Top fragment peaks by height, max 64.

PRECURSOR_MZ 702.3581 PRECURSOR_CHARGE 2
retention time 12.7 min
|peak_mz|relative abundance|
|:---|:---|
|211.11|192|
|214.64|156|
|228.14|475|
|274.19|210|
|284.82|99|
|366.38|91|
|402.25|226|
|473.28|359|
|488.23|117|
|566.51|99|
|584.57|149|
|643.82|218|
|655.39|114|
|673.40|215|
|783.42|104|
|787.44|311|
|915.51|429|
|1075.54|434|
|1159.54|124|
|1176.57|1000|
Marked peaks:
- 274.19: y2+
- 402.25: y3+
- 473.28: y4+
- 673.40: y5+
- 787.44: y6+
- 915.51: y7+
- 1075.54: y8+
- 1176.57: y9+
- 228.14: b2+
- 1159.54: y9-NH3+
- 643.82: y10-H2O++
- 211.11: b2-NH3+
Rank 1: VQTC(cam)QNK(lac)AQVR, 90%
Mods: carbamidomethylation on C4 and lactylation on K7
Monoisotopic mass: 1402.6987 Da
Error: +2.1 ppm
Bonds covered: 8 of 10
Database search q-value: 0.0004
Protein's organism: Homo sapiens

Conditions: Source organism: Homo sapiens. Experimental condition: strain: HepG2; material: cells; health: hepatoblastoma; genotype: SIRT1 knockout; extract: lysine lactylation peptide enrichment (pan anti-Kla). The protease used was trypsin. Tandem mass spectra were obtained on Q Exactive HF by means of HCD fragmentation.